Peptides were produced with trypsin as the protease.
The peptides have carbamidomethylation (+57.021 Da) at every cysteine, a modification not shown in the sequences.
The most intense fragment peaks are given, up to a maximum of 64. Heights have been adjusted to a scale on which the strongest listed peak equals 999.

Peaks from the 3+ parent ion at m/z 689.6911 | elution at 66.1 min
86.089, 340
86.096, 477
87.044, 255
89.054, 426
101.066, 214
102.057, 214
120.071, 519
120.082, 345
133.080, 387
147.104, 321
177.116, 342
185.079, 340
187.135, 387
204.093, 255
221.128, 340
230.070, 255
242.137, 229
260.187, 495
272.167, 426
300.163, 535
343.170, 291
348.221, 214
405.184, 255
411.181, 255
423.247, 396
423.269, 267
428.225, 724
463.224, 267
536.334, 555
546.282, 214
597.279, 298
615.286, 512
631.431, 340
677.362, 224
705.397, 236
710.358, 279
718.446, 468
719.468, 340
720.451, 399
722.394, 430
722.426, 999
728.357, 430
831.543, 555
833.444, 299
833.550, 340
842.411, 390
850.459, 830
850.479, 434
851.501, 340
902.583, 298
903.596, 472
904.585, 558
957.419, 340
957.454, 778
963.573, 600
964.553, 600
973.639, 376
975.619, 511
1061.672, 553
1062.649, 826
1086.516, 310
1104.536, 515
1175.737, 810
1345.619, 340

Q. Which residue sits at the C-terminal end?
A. Lysine, written K.

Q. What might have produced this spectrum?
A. KEIEDINDFIQWLYLK
Probability: 99%

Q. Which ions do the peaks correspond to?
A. [(722.426, "y5"), (957.454, "b8"), (963.573, "y7"), (536.334, "y4"), (1104.536, "b9"), (615.286, "b5"), (86.096, "L/I immonium"), (850.479, "y6"), (842.411, "b7"), (120.082, "F immonium"), (177.116, "b3-H2O²⁺"), (1086.516, "b9-H2O"), (833.444, "y6-NH3"), (597.279, "b5-H2O"), (710.358, "b6-H2O"), (423.269, "y3"), (705.397, "y5-NH3")]

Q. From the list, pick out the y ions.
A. y3, y4, y5, y6 and y7.

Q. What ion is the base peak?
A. m/z 722.426 corresponds to y5, i.e. the last 5 residues (WLYLK), charge 1+.